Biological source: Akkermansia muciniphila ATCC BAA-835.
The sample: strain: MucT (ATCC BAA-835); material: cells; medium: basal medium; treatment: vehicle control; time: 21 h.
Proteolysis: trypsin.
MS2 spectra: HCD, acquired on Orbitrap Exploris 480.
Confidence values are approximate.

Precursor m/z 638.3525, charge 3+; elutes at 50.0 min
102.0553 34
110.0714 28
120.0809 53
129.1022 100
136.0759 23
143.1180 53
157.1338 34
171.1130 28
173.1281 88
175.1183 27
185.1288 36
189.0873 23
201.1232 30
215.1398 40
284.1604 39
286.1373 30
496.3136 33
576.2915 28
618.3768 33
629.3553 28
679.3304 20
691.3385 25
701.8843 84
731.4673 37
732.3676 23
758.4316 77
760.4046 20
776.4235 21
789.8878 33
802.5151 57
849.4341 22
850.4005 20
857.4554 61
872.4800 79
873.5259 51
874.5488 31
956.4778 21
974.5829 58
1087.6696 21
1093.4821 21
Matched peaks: 102.0553: Imm-E, 157.1338: a2, 175.1183: y1, 185.1288: b2, 576.2915: y5, 760.4046: y7, 857.4554: y8
Call: ALAIEMLVNTPAIANCIR
Estimated probability: 0.90
Modifications: none
Calculated mass: 1912.0274 Da
Bond coverage: 5 of 17
Taxon: Akkermansia muciniphila
Measured neutral mass: 1912.036 Da